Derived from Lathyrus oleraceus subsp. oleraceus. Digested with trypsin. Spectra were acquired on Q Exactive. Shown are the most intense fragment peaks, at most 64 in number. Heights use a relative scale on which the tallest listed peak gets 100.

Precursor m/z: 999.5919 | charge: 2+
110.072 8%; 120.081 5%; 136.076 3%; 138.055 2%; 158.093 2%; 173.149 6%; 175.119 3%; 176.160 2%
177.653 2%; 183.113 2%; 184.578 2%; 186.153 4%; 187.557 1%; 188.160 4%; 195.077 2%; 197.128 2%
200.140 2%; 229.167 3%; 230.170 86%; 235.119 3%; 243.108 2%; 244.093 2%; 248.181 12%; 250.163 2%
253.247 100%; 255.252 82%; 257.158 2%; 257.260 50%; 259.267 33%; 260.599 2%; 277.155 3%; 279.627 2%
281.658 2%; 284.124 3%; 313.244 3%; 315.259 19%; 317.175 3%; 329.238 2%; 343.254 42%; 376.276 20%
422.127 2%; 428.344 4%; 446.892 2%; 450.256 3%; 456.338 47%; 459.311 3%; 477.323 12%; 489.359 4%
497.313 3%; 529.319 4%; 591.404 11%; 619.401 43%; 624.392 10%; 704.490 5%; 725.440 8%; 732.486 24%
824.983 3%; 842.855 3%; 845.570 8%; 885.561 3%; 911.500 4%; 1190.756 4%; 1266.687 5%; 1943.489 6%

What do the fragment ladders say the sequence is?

A neutral mass of 1997.169 Da follows from the precursor at m/z 999.5919 with charge 2+.

y series, reading in from the C-terminus, initial value water plus a proton (19.018):
y1 376.276: +357.258 = K(+229.16)
y2 477.323: +101.047 = T
y3 624.392: +147.069 = F
y4 725.440: +101.048 = T
y? 911.500: +186.060 = possibly W, or A + D, or E + G
y? 1266.687: +355.187 = an unresolved gap
The last y ion falls 731.49 short of MH+, which corresponds to an unresolved gap

Stepping through the b ions from the N-terminus, beginning from a proton (1.007):
b1 343.254: +342.247 = L/I with the terminal +229.16
b2 456.338: +113.084 = L/I
b3 619.401: +163.063 = Y
b4 732.486: +113.085 = L/I
b5 845.570: +113.084 = L/I

Across the two ladders, b 845.570 to the complement of y 911.500: 242.11 = possibly E + L/I, or N + Q

So far the sequence reads [TMT6plex]-LLYLL[242.11][186.060]TFTK[TMT6plex], with masses in place of the unread parts. L = Leu or Ile.

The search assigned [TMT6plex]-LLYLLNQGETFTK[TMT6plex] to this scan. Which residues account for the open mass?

242.11: NQ, 242.102 by calculation
186.060: GE, 186.064 by calculation
Peptide mass: 1997.160 Da (calculated).

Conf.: 99%
Peaks accounted for: 376.276 y1; 477.323 y2; 624.392 y3; 725.440 y4; 911.500 y6; 1266.687 y9; 343.254 b1; 456.338 b2; 619.401 b3; 732.486 b4; 845.570 b5; 459.311 y2-H2O; 315.259 a1; 428.344 a2; 591.404 a3; 704.490 a4; 120.081 immonium F; 136.076 immonium Y; 230.170 cleaved tag